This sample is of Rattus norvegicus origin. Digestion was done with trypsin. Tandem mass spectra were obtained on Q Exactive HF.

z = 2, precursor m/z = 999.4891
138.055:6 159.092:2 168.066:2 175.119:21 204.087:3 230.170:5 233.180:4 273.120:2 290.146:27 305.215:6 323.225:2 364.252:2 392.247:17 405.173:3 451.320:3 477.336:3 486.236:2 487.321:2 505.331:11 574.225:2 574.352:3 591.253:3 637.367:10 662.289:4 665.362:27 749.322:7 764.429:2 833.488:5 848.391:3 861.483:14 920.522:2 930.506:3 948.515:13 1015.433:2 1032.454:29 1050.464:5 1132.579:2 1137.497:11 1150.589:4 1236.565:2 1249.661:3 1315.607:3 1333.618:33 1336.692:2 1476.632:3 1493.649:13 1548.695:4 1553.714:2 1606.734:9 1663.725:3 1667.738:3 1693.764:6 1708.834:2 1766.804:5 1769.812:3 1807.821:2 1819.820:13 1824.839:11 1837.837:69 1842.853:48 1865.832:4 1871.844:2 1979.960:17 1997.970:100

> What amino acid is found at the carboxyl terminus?
Arginine, R.

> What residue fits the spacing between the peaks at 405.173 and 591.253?
The peaks are 186.080 apart, matching tryptophan (W) with residue mass 186.079.

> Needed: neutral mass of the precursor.
1996.964 Da, obtained as 2 × (m/z − 1.00728).

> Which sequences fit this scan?
[+304.2071]-SLC[+57.0215]PVSW[+15.9949]VSAWDDR
Assignment confidence: high, 90%
Competing matches: none

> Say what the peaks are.
immonium W 159.09, y1 175.12, y2-NH3 273.12, y2 290.15, tag ion 305.22, a1 364.25, b1 392.25, y3 405.17, a2 477.34, internal PVSW[+15.9949] 486.24, b2-H2O 487.32, b2 505.33, y4-NH3 574.23, y4 591.25, a3 637.37, y5 662.29, b3 665.36, y6 749.32, a5 833.49, y7 848.39, b5 861.48, a6 920.52, b6-H2O 930.51, b6 948.52, y8-H2O 1032.45, y8 1050.46, b7-H2O 1132.58, y9 1137.50, b7 1150.59, y10 1236.57, b8 1249.66, y11-H2O 1315.61, y11 1333.62, b9 1336.69, y12-NH3 1476.63, y12 1493.65, y13 1606.73, b12 1708.83, p 1997.97